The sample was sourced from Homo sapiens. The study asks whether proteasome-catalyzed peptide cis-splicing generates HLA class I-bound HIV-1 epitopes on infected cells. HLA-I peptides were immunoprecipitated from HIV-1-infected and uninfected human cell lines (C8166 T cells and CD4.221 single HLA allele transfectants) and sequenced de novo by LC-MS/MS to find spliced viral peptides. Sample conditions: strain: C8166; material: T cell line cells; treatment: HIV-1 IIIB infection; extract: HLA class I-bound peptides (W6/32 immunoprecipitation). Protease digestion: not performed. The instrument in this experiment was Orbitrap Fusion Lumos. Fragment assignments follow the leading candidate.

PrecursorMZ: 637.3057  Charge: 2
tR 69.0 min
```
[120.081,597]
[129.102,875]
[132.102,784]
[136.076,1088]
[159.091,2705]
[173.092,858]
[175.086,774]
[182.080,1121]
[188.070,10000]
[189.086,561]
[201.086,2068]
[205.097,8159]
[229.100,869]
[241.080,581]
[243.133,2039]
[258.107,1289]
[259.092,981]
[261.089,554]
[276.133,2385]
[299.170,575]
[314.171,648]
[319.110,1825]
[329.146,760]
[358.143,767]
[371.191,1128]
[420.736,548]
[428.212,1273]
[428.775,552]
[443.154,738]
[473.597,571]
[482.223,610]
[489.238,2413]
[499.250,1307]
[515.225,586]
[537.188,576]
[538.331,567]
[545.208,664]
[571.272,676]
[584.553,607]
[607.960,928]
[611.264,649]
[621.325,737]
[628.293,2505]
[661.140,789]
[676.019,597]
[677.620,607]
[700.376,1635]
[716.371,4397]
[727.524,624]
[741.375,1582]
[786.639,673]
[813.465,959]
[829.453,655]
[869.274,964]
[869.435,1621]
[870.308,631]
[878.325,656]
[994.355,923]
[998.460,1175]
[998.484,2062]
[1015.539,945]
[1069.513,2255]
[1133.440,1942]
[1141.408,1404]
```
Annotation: y1 at 205.097, y2 at 276.133, b2 at 201.086, b3 at 314.171, b4 at 371.191, b5 at 499.250, b6 at 628.293, b7 at 741.375, b8 at 869.435, b9 at 998.484, b10 at 1069.513, y4-H2O at 515.225, b5-NH3 at 482.223, b6-NH3 at 611.264, a2 at 173.092, IGQ internal at 299.170, QEA internal at 329.146, EIGQ internal at 428.212, Imm-W at 159.091
ID: AEIGQEIQEAW, secure, 99%
Mods: none
Molecular formula: C56H84N14O20
Theoretical neutral mass: 1272.5986 Da
Bond coverage: 9 of 10
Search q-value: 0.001
Organism: Homo sapiens
Neutral mass: 1272.597 Da
Stretches of unproven order: A1-E2